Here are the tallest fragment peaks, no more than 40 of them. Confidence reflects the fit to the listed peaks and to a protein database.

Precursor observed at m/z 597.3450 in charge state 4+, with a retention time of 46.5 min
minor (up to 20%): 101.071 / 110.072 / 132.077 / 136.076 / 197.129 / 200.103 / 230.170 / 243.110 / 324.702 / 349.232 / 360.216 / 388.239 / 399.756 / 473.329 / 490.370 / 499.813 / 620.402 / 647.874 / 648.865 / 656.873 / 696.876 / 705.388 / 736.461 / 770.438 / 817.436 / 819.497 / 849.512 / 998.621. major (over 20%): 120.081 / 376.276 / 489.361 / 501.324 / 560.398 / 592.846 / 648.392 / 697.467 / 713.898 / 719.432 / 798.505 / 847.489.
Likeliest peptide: (+229.16)-SALFAQINQGESITHALK(+229.16), very strong
Chemical formula: C101[13C]8H178N26[15N]2O31; Mass error: +3.6 ppm; Cleavages seen: 14 of 17; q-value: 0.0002; Protein match: Adenylyl cyclase-associated protein 1 (Cap1, Q08163); Organism: Rattus norvegicus; Measured neutral mass: 2385.351 Da
Peak identities: y1 (376.28) | y2 (489.36) | y3 (560.40) | y4 2+ (349.23) | y5 (798.51) | y5 2+ (399.76) | y7 (998.62) | y7 2+ (499.81) | y9 2+ (592.85) | y10 2+ (656.87) | y11 2+ (713.90) | y12 2+ (770.44) | b2 (388.24) | b3 (501.32) | b4 (648.39) | b5 (719.43) | b6 (847.49) | y10-H2O 2+ (647.87) | y11-NH3 2+ (705.39) | a3 (473.33) | a4 (620.40) | a6 (819.50) | internal-AQ (200.10) | internal-NQ (243.11) | imm(Q) (101.07) | imm(H) (110.07) | imm(F) (120.08) | cleaved tag (230.17)

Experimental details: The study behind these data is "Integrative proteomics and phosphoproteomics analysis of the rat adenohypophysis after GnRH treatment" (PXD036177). The sample originates from Rattus norvegicus. Conditions of this sample: material: adenohypophysis; multiplexed conditions: negative control and GnRH (gonadorelin) treated. The proteins were cleaved with trypsin. Instrument: Q Exactive HF (fragmentation by HCD).